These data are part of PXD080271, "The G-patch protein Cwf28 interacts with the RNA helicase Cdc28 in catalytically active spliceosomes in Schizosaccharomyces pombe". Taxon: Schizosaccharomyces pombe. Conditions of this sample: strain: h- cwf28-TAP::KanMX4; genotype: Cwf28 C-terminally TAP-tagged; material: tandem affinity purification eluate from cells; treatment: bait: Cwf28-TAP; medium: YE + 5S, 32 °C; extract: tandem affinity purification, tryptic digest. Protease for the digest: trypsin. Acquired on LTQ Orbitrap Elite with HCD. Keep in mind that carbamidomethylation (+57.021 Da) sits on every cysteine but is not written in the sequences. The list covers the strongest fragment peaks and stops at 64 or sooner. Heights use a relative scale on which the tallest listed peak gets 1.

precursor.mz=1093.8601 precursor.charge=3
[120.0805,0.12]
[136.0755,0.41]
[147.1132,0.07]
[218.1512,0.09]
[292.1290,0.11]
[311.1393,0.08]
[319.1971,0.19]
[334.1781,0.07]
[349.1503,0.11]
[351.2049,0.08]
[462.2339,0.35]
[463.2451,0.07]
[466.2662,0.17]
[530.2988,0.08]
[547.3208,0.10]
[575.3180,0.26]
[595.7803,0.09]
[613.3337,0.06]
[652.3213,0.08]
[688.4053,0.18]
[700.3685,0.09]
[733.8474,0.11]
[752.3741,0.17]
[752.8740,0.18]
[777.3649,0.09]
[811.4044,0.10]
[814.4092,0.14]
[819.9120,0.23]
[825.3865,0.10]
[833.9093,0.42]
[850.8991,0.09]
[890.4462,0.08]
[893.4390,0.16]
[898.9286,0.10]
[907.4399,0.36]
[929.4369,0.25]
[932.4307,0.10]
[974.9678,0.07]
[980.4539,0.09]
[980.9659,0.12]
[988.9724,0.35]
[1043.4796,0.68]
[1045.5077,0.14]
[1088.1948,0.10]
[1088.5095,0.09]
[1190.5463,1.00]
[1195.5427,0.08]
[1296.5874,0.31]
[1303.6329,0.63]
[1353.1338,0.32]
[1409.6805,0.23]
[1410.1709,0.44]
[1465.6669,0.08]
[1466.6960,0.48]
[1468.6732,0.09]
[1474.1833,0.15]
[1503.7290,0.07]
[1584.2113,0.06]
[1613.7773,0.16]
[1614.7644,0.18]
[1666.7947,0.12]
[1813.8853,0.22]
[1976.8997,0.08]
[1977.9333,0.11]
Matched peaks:
1190.5463	y10
1043.4796	y9
1303.6329	y11
1466.6960	y12
1410.1709	y23++ isotope
833.9093	b14++
136.0755	Imm-Y
907.4399	b15++
462.2339	b4
988.9724	b16++
1353.1338	y22++
1296.5874	y21++
575.3180	b5
929.4369	y8
1409.6805	y23++
1813.8853	b15
319.1971	y3
688.4053	b6
752.8740	b13++ isotope
752.3741	b13++
466.2662	y4
1613.7773	y13
814.4092	y7
1045.5077	b17++
1666.7947	b14
120.0805	Imm-F
733.8474	y12++
292.1290	internal YQ
349.1503	internal GYQ
1088.1948	p-NH3+++
898.9286	b15-NH3++
547.3208	a5
825.3865	b14-NH3++
218.1512	y2
595.7803	y10++
980.4539	b16-NH3++
700.3685	y6
311.1393	internal YF
652.3213	y11++
1195.5427	y19++
334.1781	b3
147.1132	y1
1503.7290	b13
613.3337	y5
Leading candidate: LGYQLLSDLRDDNYFYLFNDNSFFTAK, 99%
Calculated monoisotopic mass: 3278.5560 Da | Backbone bonds with an ion: 19 of 26 | Protein match: Pre-mRNA-splicing factor spp42 (spp42, O14187) | Protein's organism: Schizosaccharomyces pombe | Residues whose order the peaks leave open: L1-Y3, S7-D8, L9-N13